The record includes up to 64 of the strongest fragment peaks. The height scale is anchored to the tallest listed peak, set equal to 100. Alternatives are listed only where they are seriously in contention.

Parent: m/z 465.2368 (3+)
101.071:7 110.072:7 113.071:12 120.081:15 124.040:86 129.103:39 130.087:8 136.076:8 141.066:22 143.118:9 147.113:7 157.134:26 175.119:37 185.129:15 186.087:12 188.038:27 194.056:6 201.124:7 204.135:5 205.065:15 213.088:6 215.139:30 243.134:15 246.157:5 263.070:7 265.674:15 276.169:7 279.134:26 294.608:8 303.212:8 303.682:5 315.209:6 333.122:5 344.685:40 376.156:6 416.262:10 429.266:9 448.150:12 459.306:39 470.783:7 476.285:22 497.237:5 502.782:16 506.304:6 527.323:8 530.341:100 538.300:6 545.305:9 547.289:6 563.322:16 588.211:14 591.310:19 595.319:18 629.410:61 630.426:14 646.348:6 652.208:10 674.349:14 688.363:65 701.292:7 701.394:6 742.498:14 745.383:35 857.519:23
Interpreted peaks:
- 175.119: y1 +R
- 303.212: y2 +K
- 459.306: y4 +GV
- 530.341: y5 +A
- 265.674: y5++
- 629.410: y6 +V
- 315.209: y6++
- 742.498: y7 +L
- 857.519: y8 +D
- 429.266: y8++
- 502.782: y9++ +M[+15.9949]
- 538.300: y10++ +A
- 595.319: y12++ +GG
- 205.065: b2 +GM[+15.9949]
- 652.208: b7
- 470.783: y9-CH4SO++
- 506.304: y10-CH4SO++
- 563.322: y12-CH4SO++
- 141.066: b2-CH4SO
- 588.211: b7-CH4SO
- 701.292: b8-CH4SO
- 186.087: internal GGA
- 333.122: internal M[+15.9949]GGA
- 376.156: internal M[+15.9949]DL
Possible sequences:
1. GM[+15.9949]GGAM[+15.9949]DLVAGVKR (prob. 0.99)
Molecular formula: C56H100N18O19S2
Calculated monoisotopic mass: 1392.6854 Da
Precursor error: +2.3 ppm

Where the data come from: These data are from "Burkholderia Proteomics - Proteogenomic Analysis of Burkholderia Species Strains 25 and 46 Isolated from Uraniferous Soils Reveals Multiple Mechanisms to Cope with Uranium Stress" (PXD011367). Sample source (organism): Burkholderia sp. H5.7(2011). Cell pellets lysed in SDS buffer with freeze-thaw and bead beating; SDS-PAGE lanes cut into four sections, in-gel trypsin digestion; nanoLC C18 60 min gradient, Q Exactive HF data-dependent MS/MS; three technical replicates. The sample: strain: SRS-46; genome: SAMN08567954; material: cells; treatment: uranyl nitrate; dose: 1000 µM uranium; time: 1 day; medium: 4 M medium with 0.04% yeast extract. Protease for the digest: trypsin.